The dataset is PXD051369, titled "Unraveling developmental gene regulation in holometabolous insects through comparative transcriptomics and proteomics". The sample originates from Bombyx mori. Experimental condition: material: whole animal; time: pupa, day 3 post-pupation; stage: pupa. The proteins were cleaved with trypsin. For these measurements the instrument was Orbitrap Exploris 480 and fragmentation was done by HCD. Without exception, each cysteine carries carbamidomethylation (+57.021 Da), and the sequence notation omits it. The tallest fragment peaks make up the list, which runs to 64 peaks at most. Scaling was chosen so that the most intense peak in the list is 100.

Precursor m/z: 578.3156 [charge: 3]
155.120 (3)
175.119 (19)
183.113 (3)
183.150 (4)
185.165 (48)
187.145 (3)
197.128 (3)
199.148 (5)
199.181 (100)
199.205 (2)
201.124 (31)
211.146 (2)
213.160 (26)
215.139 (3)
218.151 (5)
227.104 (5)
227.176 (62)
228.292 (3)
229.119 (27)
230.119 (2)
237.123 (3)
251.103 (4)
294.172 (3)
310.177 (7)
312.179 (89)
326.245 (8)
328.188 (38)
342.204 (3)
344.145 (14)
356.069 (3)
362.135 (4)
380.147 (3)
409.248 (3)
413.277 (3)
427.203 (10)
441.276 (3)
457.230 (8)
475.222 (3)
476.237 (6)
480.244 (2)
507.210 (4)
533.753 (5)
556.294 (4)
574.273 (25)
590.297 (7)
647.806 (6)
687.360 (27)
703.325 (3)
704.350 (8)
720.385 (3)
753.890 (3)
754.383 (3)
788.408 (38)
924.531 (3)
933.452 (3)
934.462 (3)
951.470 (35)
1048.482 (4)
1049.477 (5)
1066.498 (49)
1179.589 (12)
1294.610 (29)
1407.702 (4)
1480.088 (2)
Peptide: LLVLDIDYTLFDHR
Conf.: 99%
Modifications: none | Elemental formula: C81H125N19O23 | Intensity explained: 90% | Bonds covered: 12 of 13 | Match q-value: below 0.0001 | Protein match: Ubiquitin-like domain-containing CTD phosphatase 1 (101735460, A0A8R1WGY7) | Observed mass: 1731.925 Da
Fragment assignments: a(2) (199.181); y(2) (312.179); b(2) (227.176); y(8) (1066.498); LV-CO internal (185.165); VLD internal (328.188); y(6) (788.408); y(7) (951.470); LD-CO internal (201.124); y(10) (1294.610); y(5) (687.360); LD internal (229.119); LV internal (213.160); y(4) (574.273); y(1) (175.119); DID internal (344.145); y(9) (1179.589); y(3) (427.203); y(11)++ (704.350); b(3) (326.245); LDID internal (457.230); y(9)++ (590.297); y(10)++ (647.806); y(7)++ (476.237); y(8)-NH3 (1049.477); y(8)++ (533.753); y(11) (1407.702); y(8)-H2O (1048.482); DIDY internal (507.210); DYT-H2O internal (362.135); TL-CO internal (187.145); LDI internal (342.204); y(7)-H2O iso1 (934.462); TL internal (215.139); DYT internal (380.147); y(7)-H2O (933.452); TL-H2O internal (197.128); y(12)++ (753.890)